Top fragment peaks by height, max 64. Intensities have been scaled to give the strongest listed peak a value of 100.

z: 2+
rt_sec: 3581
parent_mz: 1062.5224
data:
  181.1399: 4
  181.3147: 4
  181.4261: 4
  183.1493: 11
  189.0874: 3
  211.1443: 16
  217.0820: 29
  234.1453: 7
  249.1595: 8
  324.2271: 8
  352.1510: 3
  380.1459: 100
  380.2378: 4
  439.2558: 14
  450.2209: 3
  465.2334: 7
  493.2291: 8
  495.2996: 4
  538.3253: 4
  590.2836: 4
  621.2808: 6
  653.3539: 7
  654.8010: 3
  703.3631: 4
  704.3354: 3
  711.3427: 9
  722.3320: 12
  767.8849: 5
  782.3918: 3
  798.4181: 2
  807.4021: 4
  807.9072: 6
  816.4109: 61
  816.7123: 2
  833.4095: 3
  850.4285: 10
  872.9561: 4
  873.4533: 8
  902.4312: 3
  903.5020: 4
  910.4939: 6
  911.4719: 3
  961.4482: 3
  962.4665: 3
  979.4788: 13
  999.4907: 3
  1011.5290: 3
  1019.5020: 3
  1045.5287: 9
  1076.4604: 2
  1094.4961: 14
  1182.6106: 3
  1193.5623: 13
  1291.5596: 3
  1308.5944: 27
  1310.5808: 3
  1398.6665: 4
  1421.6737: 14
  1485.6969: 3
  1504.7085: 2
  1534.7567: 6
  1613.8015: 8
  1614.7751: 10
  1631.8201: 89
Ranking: {"TDYIPLLDVDEKTGNSESK": "99%"}
Molecular formula: C91H146N22O36
Monoisotopic mass: 2123.0270 Da
Mass error: +1.5 ppm
Share of listed intensity explained: 84%
Cleavages seen: 14 of 18
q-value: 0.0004
Organism: Homo sapiens
Peaks accounted for:
183.1493: internal IP-CO
189.0874: a2
211.1443: internal IP
217.0820: b2
234.1453: y2
324.2271: internal IPL
352.1510: a3
380.1459: b3
439.2558: internal PLLD
450.2209: y4
465.2334: a4
493.2291: b4
538.3253: internal PLLDV
590.2836: b5
621.2808: y6
653.3539: internal PLLDVD
654.8010: y12++
703.3631: b6
711.3427: y13++
722.3320: y7
767.8849: y14++
807.4021: y15-H2O++
807.9072: y15-H2O++ isotope
816.4109: y15++
833.4095: y8-NH3
850.4285: y8
872.9561: y16++
979.4788: y9
1094.4961: y10
1193.5623: y11
1291.5596: y12-NH3
1308.5944: y12
1421.6737: y13
1534.7567: y14
1613.8015: y15-H2O
1614.7751: y15-NH3
1631.8201: y15

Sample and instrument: The sample comes from Homo sapiens. Conditions of this sample: strain: HAP1; material: cells; dose: 5 µM; time: 4 hours; extract: diGly (ubiquitin remnant) peptide enrichment. Cleaved with trypsin. The spectra come from Q Exactive Plus, and fragmentation was by HCD.